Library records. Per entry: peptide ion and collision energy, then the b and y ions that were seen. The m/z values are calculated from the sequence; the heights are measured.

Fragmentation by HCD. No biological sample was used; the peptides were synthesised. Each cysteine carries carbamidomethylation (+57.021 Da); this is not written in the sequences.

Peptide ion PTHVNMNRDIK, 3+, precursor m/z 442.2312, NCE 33
[989.52:43] y8
[890.45:63] y7
[794.36:9] b7
[776.41:13] y6
[680.32:8] b6
[645.37:12] y5
[614.32:37] y10(2+)
[563.79:57] y9(2+)
[549.28:8] b5
[533.25:50] b9(2+)
[531.32:37] y4
[495.26:17] y8(2+)
[445.73:10] y7(2+)
[435.24:5] b4
[388.71:3] y6(2+)
[375.22:52] y3
[336.17:14] b3
[275.14:7] b5(2+)
[266.17:5] y4(2+)
[260.20:100] y2
[218.12:2] b4(2+)
[199.11:18] b2
[188.12:8] y3(2+)
[168.59:1] b3(2+)
[147.11:91] y1
[130.60:6] y2(2+)

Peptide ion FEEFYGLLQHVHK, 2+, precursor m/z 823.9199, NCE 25
[1500.73:8] b12
[1370.72:17] y11
[1363.67:24] b11
[1264.60:10] b10
[1241.68:24] y10
[1127.54:6] b9
[1094.61:61] y9
[999.48:10] b8
[931.55:100] y8
[886.40:13] b7
[874.53:15] y7
[773.31:6] b6
[761.44:44] y6
[750.87:32] b12(2+)
[750.39:16] y12(2+)
[716.29:13] b5
[685.86:57] y11(2+)
[648.36:26] y5
[621.34:28] y10(2+)
[553.23:29] b4
[547.81:9] y9(2+)
[520.30:33] y4
[466.28:3] y8(2+)
[406.16:58] b3
[383.24:12] y3
[284.17:34] y2
[277.12:53] b2
[147.11:11] y1

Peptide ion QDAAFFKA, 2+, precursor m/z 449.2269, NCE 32
[769.39:7] y7
[654.36:16] y6
[583.32:27] y5
[533.24:2] b5
[512.29:52] y4
[404.70:12] b7(2+)
[386.17:7] b4
[365.22:54] y3
[315.13:10] b3
[292.17:1] y5(2+)
[256.65:3] y4(2+)
[244.09:17] b2
[218.15:100] y2